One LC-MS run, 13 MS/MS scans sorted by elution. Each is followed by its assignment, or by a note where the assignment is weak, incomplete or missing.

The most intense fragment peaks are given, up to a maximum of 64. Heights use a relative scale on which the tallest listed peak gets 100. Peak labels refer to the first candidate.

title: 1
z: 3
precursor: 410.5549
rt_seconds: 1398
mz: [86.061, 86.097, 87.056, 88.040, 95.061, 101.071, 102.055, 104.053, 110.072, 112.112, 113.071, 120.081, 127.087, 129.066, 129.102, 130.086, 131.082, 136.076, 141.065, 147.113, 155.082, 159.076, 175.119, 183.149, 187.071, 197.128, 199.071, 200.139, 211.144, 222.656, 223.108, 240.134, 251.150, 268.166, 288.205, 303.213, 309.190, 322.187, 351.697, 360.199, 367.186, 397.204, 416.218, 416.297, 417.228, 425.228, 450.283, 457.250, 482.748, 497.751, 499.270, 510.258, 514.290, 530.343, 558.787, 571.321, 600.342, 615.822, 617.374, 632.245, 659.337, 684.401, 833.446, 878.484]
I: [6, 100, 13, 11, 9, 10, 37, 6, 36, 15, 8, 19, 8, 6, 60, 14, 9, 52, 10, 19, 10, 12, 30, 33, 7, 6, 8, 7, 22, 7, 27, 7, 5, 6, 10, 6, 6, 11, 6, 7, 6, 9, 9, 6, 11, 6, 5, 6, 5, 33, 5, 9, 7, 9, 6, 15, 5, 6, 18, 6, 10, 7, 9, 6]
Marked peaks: 86.097 -> immonium L/I | 87.056 -> immonium N | 102.055 -> immonium E | 112.112 -> a1 | 129.102 -> y1-H2O | 130.086 -> y1-NH3 | 147.113 -> y1 | 183.149 -> a2 | 200.139 -> y3-NH3++ | 211.144 -> b2 | 268.166 -> b3 | 303.213 -> y2 | 309.190 -> y5++ | 397.204 -> b4 | 416.297 -> y3 | 417.228 -> y7++ | 510.258 -> y9++ | 530.343 -> y4 | 600.342 -> y5-NH3 | 617.374 -> y5 | 833.446 -> y7
Rank 1: (+26.02)-LAGESESNLRK
Probability correct: 65%
Also possible: none
Precursor neutral mass: 1228.643 Da

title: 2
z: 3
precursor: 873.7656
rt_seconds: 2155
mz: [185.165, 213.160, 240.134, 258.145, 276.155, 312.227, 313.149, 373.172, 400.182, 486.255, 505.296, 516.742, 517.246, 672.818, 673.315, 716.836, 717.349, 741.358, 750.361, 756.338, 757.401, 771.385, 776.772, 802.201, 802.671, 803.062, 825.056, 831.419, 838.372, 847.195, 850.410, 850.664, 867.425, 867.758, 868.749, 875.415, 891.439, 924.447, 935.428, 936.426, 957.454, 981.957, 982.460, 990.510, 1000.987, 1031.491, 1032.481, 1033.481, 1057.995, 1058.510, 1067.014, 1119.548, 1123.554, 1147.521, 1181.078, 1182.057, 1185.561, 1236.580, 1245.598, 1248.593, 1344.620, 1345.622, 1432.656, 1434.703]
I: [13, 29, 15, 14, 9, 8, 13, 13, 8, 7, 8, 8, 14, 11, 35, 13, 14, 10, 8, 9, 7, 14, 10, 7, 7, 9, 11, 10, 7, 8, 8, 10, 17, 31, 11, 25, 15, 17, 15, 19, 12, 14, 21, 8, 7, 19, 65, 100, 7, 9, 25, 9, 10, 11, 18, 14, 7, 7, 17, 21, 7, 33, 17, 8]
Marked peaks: 400.182 -> DVQG internal | 486.255 -> y4-H2O | 517.246 -> y8++ | 672.818 -> y11-NH3++ | 867.425 -> b15++ | 867.758 -> precursor-H2O+++ | 1033.481 -> y8 | 1058.510 -> b18++ | 1147.521 -> y9 | 1248.593 -> y10 | 1344.620 -> y11-NH3
Rank 1: LITEDVQGKNC(+57.02)LTNFH(+57.02)GMDLTR
Probability correct: 35%
Also possible: none
Precursor neutral mass: 2618.275 Da

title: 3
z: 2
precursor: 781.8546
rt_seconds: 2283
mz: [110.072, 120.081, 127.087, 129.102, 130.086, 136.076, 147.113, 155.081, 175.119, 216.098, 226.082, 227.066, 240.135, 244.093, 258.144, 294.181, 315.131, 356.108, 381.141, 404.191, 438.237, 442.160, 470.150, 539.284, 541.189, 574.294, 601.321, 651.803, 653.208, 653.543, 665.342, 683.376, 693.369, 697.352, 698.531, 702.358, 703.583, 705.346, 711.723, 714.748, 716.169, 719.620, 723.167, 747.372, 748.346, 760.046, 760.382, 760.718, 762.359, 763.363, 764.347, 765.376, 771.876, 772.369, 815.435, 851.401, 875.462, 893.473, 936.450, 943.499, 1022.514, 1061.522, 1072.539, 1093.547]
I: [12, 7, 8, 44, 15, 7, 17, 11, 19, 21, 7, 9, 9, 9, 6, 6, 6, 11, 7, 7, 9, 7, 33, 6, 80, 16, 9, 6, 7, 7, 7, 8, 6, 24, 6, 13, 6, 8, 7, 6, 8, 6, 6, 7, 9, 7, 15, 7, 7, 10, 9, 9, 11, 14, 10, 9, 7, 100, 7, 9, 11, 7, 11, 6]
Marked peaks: 129.102 -> y1-H2O | 130.086 -> y1-NH3 | 136.076 -> immonium Y | 147.113 -> y1 | 216.098 -> EN-CO internal | 226.082 -> EN-H2O internal | 227.066 -> b2 | 244.093 -> EN internal | 258.144 -> y2-NH3 | 315.131 -> ENA internal | 356.108 -> b3 | 438.237 -> y3 | 442.160 -> a4 | 470.150 -> b4 | 539.284 -> y4 | 541.189 -> b5 | 653.208 -> b6-NH3 | 697.352 -> y6 | 875.462 -> y8-H2O | 893.473 -> y8 | 1022.514 -> y9 | 1093.547 -> y10
Rank 1: ED(-18.01)ENAEPVGTTYQK
Probability correct: 50%
Also possible: EDE(-18.01)NAEPVGTTYQK (20%); E(-18.01)DENAEPVGTTYQK (20%)
The site of the modification is ambiguous.
Precursor neutral mass: 1561.695 Da

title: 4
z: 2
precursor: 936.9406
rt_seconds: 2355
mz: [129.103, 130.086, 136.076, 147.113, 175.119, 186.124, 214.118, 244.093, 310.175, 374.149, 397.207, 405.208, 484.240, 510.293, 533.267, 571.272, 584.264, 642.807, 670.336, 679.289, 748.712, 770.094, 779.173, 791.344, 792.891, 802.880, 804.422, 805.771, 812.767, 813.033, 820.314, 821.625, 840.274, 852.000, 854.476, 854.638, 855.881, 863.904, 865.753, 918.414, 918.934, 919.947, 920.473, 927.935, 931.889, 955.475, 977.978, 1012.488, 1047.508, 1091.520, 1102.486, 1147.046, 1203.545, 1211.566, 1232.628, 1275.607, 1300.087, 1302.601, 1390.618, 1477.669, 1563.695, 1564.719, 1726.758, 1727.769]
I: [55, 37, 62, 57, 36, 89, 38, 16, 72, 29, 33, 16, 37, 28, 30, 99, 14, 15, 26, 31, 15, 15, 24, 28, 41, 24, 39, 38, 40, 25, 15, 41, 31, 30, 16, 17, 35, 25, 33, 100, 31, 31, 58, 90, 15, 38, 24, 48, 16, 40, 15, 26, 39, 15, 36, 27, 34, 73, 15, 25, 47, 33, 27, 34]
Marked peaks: 129.103 -> y1-H2O | 130.086 -> y1-NH3 | 136.076 -> immonium Y | 147.113 -> y1 | 310.175 -> y2 | 397.207 -> y3 | 484.240 -> y4 | 571.272 -> y5 | 642.807 -> b12-H2O++ | 670.336 -> y6 | 918.414 -> b8 | 927.935 -> precursor-H2O++ | 955.475 -> y9 | 1102.486 -> b10 | 1203.545 -> b11 | 1302.601 -> b12 | 1563.695 -> b15 | 1726.758 -> b16 | 1727.769 -> b16 isotope
Rank 1: (+42.01)-SQSWSRGSPSTVSSSYK
Probability correct: 70%
Also possible: none
Precursor neutral mass: 1871.867 Da

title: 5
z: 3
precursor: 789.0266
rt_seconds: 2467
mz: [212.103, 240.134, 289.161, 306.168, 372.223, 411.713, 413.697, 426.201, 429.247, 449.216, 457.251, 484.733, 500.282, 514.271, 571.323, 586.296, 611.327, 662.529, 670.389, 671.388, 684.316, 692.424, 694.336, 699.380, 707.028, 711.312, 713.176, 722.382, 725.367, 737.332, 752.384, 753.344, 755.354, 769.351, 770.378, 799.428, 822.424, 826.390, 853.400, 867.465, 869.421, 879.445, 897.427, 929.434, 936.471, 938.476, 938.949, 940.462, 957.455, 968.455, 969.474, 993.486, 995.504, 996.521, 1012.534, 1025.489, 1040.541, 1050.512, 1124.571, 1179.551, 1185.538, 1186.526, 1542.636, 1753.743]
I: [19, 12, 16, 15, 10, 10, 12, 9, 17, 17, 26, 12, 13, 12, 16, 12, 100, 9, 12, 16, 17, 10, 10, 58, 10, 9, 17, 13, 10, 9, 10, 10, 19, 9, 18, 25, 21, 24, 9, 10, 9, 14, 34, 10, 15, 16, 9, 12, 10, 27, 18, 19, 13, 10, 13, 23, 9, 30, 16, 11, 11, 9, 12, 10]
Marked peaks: 212.103 -> GGP internal | 240.134 -> PAA internal | 289.161 -> y3 | 306.168 -> y7++ | 411.713 -> y9++ | 457.251 -> y5 | 514.271 -> y6 | 611.327 -> y7 | 725.367 -> y8 | 822.424 -> y9 | 879.445 -> y10 | 936.471 -> y11 | 969.474 -> b10 | 993.486 -> y12 | 1050.512 -> y13 | 1179.551 -> y14 | 1186.526 -> b12
Rank 1: (+43.01)-MDRPAAAAAAGC(+57.02)EGGGGPNPGPAGGR
Probability correct: 35%
Also possible: none
Precursor neutral mass: 2364.058 Da

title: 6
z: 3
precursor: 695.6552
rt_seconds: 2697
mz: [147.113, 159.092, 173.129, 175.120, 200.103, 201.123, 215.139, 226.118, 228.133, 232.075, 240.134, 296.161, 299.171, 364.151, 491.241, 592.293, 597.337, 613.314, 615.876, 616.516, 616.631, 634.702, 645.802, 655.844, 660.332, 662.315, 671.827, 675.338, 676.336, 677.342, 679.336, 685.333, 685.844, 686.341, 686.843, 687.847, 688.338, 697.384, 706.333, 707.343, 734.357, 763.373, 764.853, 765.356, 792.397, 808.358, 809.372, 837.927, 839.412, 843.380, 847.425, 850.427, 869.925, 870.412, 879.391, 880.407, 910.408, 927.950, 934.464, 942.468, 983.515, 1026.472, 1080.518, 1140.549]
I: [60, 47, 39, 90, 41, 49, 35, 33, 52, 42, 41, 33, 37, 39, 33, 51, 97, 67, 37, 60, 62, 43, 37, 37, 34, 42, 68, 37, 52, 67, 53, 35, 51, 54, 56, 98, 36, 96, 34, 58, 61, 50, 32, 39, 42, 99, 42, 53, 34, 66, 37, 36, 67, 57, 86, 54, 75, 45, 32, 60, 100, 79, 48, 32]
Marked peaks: 175.120 -> y1 | 232.075 -> b2 | 671.827 -> y13++ | 675.338 -> y14-CH4SO++ | 706.333 -> y7 | 707.343 -> y14++ | 764.853 -> y15++ | 765.356 -> y15++ isotope | 837.927 -> y17-CH4SO++ | 843.380 -> y8 | 869.925 -> y17++ | 942.468 -> y9
Rank 1: AC(+57.02)NPLDAGPM(+15.99)VVHC(+57.02)SAGVGR selected as M+1
Probability correct: 85%
Also possible: none
Chemical formula: C84H138N28O28S3 | Cleavages seen: 9 of 19 | Precursor neutral mass: 2083.944 Da (M+1 peak)

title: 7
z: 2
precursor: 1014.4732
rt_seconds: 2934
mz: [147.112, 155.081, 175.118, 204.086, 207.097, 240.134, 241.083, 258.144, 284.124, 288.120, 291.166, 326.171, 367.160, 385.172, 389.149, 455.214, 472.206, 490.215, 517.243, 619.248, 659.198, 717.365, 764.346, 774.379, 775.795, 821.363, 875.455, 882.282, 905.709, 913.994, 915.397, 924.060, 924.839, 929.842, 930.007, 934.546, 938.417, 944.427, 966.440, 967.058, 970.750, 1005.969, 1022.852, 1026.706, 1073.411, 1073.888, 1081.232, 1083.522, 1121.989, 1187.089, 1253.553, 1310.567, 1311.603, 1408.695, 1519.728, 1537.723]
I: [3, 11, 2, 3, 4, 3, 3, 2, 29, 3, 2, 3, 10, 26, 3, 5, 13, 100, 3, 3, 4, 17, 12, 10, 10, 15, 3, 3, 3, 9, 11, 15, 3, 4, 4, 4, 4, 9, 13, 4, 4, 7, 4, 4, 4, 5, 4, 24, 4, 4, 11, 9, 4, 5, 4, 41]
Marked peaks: 155.081 -> GP internal | 207.097 -> y2 | 240.134 -> KE-H2O internal | 258.144 -> KE internal | 284.124 -> EPG internal | 288.120 -> GET internal | 326.171 -> PDL internal | 367.160 -> GPPD internal | 385.172 -> PGET internal | 389.149 -> EC(+57.02)V internal | 455.214 -> PDLE internal | 472.206 -> y5-H2O | 490.215 -> y5 | 517.243 -> KEC(+57.02)V internal | 619.248 -> y6 | 717.365 -> b6 | 774.379 -> b7 | 944.427 -> y9 | 1083.522 -> b10 | 1253.553 -> y12 | 1310.567 -> y13 | 1408.695 -> b13 | 1519.728 -> b14-H2O | 1537.723 -> b14
Rank 1: LSKEC(+57.02)VGPPDPDLEPGETS selected as M+1
Probability correct: 90%
Also possible: none
Chemical formula: C85H135N21O34S | Cleavages seen: 6 of 18 | Source protein: GRIP1-associated protein 1 (GRIPAP1, Q4V328) | Precursor neutral mass: 2026.932 Da (M+1 peak)

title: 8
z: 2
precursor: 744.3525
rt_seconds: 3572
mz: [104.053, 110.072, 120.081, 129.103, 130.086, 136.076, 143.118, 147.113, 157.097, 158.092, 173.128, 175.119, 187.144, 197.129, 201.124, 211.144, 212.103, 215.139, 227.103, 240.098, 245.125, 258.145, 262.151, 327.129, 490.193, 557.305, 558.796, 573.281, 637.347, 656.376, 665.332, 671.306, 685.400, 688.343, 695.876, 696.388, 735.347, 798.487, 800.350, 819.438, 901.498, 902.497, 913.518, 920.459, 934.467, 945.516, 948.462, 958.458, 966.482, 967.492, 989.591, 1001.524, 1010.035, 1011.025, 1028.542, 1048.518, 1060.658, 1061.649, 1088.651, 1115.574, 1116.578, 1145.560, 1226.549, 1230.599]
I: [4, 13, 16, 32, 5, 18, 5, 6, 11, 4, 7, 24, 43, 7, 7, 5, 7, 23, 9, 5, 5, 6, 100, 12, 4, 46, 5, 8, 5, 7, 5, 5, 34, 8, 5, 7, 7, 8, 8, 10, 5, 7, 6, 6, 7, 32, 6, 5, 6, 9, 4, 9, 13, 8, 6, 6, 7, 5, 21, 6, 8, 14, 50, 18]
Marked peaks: -
Rank 1: not identified
Precursor neutral mass: 1486.690 Da

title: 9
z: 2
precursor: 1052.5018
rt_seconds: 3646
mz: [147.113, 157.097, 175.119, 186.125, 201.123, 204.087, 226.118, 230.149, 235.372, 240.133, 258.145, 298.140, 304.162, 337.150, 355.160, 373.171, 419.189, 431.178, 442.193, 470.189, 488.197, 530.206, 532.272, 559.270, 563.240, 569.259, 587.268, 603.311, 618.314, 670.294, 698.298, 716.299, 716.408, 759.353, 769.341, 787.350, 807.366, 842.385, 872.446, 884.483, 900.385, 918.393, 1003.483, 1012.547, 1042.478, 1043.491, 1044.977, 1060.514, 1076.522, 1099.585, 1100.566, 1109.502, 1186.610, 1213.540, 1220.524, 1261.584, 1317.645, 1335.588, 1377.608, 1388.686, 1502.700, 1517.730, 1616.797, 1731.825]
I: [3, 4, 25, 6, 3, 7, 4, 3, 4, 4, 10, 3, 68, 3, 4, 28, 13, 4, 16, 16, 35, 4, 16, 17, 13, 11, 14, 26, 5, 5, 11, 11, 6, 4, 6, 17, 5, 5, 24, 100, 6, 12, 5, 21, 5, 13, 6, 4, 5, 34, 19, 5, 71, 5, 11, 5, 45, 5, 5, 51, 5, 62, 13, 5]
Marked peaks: 175.119 -> y1 | 226.118 -> QP internal | 230.149 -> a2 | 240.133 -> b2-H2O | 258.145 -> b2 | 304.162 -> y2 | 355.160 -> b3-H2O | 373.171 -> b3 | 419.189 -> y3 | 431.178 -> TDDV internal | 470.189 -> b4-H2O | 488.197 -> b4 | 532.272 -> y4 | 559.270 -> a5 | 569.259 -> b5-H2O | 587.268 -> b5 | 603.311 -> y5 | 698.298 -> b6-H2O | 759.353 -> a7 | 769.341 -> b7-H2O | 787.350 -> b7 | 884.483 -> y8 | 900.385 -> b8-H2O | 918.393 -> b8 | 1012.547 -> y9 | 1043.491 -> precursor-H2O++ | 1099.585 -> y10 | 1186.610 -> y11 | 1220.524 -> b11 | 1317.645 -> y12 | 1388.686 -> y13 | 1517.730 -> y14 | 1616.797 -> y15 | 1731.825 -> y16
Rank 1: K(+27.99)TDDVEAMSSQPALALDER
Probability correct: 55%
Also possible: (+27.99)-KTDDVEAMSSQPALALDER (35%)
The site of the modification is ambiguous.
Source protein: Microtubule-associated protein 1B (MAP1B, P46821) | Precursor neutral mass: 2102.989 Da

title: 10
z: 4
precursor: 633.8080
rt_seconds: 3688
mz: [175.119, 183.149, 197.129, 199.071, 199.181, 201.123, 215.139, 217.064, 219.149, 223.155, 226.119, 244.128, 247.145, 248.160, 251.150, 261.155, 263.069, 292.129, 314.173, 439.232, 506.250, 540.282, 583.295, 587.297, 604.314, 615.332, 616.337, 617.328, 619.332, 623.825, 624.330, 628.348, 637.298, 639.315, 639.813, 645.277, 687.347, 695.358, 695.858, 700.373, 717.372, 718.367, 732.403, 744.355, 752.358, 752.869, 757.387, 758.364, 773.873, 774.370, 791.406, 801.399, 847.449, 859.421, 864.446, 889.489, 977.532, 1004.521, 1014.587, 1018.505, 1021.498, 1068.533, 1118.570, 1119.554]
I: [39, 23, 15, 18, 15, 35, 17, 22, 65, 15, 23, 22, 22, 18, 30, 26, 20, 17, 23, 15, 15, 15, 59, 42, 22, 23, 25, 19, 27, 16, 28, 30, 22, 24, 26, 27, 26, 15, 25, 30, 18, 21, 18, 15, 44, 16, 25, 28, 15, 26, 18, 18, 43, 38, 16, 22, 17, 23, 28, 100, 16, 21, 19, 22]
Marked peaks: 175.119 -> y1 | 199.071 -> b2-CH4SO | 263.069 -> b2 | 637.298 -> b6-CH4SO | 645.277 -> y4 | 695.358 -> y10++ | 695.858 -> y10++ isotope | 744.355 -> y11-NH3++ | 752.869 -> y11++ | 758.364 -> y5 | 859.421 -> y13++ | 1021.498 -> y16-NH3++
Rank 1: M(+15.99)DPLNNINVDKDKPYLYC(+57.02)FR selected as M+1
Probability correct: 75%
Also possible: none
Precursor neutral mass: 2531.203 Da (M+1 peak)

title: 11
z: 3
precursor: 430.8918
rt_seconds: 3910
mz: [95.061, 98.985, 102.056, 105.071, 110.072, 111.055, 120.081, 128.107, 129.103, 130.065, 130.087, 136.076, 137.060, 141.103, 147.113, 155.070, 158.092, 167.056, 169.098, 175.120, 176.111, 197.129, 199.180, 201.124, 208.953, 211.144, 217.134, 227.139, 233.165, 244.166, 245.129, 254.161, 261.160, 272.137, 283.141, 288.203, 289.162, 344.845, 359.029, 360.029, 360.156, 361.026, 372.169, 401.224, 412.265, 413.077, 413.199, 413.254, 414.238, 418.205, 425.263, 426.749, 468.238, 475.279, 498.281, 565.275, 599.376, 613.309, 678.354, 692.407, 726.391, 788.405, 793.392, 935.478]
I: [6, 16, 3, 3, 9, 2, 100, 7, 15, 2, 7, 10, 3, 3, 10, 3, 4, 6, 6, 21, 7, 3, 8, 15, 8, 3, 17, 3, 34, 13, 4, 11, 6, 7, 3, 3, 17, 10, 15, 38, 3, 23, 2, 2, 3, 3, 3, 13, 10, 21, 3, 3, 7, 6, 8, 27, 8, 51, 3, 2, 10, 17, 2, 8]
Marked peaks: 102.056 -> immonium E | 120.081 -> immonium F | 141.103 -> AP-CO internal | 158.092 -> y1-NH3 | 169.098 -> AP internal | 175.120 -> y1 | 176.111 -> b3++ | 217.134 -> PF-CO internal | 233.165 -> LF-CO internal | 245.129 -> PF internal | 254.161 -> b2 | 261.160 -> LF internal | 272.137 -> y2-NH3 | 283.141 -> y4++ | 289.162 -> y2 | 360.156 -> PFD internal | 418.205 -> y3 | 498.281 -> b4 | 565.275 -> y4 | 613.309 -> b5 | 678.354 -> y5 | 726.391 -> b6 | 793.392 -> y6
Rank 1: (+26.02)-RAPFDLFENR
Probability correct: 85%
Also possible: none
Cleavages seen: 8 of 9 | Precursor neutral mass: 1289.654 Da

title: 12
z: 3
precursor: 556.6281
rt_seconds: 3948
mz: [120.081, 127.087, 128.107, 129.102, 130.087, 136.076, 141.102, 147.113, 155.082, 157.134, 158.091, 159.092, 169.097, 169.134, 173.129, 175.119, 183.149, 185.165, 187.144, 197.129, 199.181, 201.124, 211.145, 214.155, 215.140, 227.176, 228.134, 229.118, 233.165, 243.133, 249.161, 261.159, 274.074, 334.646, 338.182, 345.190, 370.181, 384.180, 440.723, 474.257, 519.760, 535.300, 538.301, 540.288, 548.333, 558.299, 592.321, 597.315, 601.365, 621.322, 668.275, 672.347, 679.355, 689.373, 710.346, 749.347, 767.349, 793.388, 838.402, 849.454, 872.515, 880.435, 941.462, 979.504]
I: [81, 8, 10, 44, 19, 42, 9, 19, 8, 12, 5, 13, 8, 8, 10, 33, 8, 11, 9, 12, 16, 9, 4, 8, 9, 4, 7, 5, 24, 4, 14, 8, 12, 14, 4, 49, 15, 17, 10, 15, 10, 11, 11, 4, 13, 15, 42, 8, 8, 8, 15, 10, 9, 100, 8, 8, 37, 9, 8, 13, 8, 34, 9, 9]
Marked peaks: 120.081 -> immonium F | 127.087 -> PG-CO internal | 128.107 -> a1 | 155.082 -> PG internal | 158.091 -> y1-NH3 | 169.134 -> VP-CO internal | 175.119 -> y1 | 197.129 -> VP internal | 334.646 -> b6++ | 345.190 -> y7++ | 384.180 -> b7++ | 440.723 -> b8++ | 535.300 -> y5 | 592.321 -> y6 | 668.275 -> b6 | 672.347 -> y7-NH3 | 689.373 -> y7 | 749.347 -> b7-H2O | 767.349 -> b7 | 880.435 -> b8 | 979.504 -> b9
Rank 1: (+42.01)-LC(+57.02)SAHGVLVPGGFGVR
Probability correct: 35%
Also possible: none
Precursor neutral mass: 1666.862 Da

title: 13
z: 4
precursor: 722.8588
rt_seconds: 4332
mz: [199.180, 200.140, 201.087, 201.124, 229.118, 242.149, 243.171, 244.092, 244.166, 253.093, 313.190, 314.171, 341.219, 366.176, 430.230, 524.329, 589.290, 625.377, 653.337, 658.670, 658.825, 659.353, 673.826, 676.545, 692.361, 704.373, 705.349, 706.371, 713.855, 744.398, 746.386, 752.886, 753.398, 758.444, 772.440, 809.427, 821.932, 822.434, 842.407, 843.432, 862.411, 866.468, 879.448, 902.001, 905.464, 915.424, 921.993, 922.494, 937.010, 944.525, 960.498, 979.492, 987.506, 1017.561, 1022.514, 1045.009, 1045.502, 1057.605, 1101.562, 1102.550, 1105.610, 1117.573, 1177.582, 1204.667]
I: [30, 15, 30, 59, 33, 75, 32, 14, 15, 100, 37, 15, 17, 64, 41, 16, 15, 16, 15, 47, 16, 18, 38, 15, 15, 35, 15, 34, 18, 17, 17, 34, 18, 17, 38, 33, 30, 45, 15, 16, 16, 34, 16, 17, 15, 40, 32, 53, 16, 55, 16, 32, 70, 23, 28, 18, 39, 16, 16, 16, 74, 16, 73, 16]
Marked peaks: 253.093 -> b2 | 313.190 -> y5++ | 366.176 -> b3 | 524.329 -> y4 | 625.377 -> y5 | 658.670 -> y16+++ | 772.440 -> y6 | 822.434 -> y13-H2O++ | 879.448 -> y22+++ | 915.424 -> b8 | 987.506 -> y16++ | 1045.009 -> y17++ | 1045.502 -> y17++ isotope | 1101.562 -> y18++
Rank 1: DHLYGTLDPNTREW(+31.99)TDGLFTHVLR
Probability correct: 35%
Also possible: none
Precursor neutral mass: 2887.406 Da

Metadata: Species listed for the study: Homo sapiens and Mus musculus. Sample conditions: strain: hiPSC-derived induced neurons; material: induced neurons; time: 3 weeks; extract: postsynaptic density fraction. The enzyme used for digestion was trypsin. MS instrument: Q Exactive | fragmentation: HCD.